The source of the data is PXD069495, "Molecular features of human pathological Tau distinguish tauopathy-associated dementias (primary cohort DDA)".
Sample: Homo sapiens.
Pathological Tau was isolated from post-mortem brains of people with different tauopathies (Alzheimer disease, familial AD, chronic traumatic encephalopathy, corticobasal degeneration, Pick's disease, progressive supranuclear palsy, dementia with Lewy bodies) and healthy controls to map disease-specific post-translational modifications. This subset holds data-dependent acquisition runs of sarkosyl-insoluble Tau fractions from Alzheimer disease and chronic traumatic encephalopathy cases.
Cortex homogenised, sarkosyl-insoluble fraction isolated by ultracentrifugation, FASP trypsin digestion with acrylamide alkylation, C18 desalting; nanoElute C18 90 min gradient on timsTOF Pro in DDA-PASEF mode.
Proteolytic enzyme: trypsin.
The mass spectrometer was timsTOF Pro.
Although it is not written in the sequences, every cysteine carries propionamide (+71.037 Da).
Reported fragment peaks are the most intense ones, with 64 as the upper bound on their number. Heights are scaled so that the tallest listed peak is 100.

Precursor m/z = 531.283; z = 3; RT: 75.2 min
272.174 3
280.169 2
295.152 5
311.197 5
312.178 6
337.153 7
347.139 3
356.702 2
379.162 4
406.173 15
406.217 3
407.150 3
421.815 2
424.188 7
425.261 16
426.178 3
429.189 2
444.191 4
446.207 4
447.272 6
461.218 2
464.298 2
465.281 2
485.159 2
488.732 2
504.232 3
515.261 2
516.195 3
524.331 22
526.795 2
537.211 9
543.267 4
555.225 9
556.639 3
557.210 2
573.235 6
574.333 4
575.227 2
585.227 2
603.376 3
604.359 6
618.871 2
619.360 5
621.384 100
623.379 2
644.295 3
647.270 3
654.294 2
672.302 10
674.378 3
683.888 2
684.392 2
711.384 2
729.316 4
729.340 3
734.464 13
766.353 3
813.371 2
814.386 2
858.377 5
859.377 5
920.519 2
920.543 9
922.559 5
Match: EPQSMVWLPVLHR, probability 99%
Mods: none
Formula: C73H114N20O18S
Cleavages seen: 7 of 12
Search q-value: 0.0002
Peptide ends: one end was not made by the enzyme
Order not shown by the fragments: E1-M5, H12-R13
Fragment assignments:
272.174 3 ?
280.169 2 ?
295.152 5 y2-NH3
311.197 5 y5^2+
312.178 6 y2
337.153 7 b3-H2O
347.139 3 int. QSM
356.702 2 ?
379.162 4 ?
406.173 15 ?
406.217 3 ?
407.150 3 ?
421.815 2 ?
424.188 7 b4-H2O
425.261 16 y3
426.178 3 ?
429.189 2 ?
444.191 4 int. PQSM
446.207 4 int. QSMV
447.272 6 int. PVLH
461.218 2 ?
464.298 2 ?
465.281 2 ?
485.159 2 ?
488.732 2 ?
504.232 3 ?
515.261 2 ?
516.195 3 ?
524.331 22 y4
526.795 2 ?
537.211 9 ?
543.267 4 ?
555.225 9 b5-H2O
556.639 3 ?
557.210 2 ?
573.235 6 b5
574.333 4 ?
575.227 2 ?
585.227 2 ?
603.376 3 ?
604.359 6 y5-NH3
618.871 2 ?
619.360 5 ?
621.384 100 y5
623.379 2 ?
644.295 3 ?
647.270 3 ?
654.294 2 b6-H2O
672.302 10 b6
674.378 3 y11-H2O^2+
683.888 2 ?
684.392 2 ?
711.384 2 ?
729.316 4 ?
729.340 3 int. PQSMVW
734.464 13 y6
766.353 3 ?
813.371 2 ?
814.386 2 ?
858.377 5 b7
859.377 5 b7 isotope
920.519 2 ?
920.543 9 y7
922.559 5 ?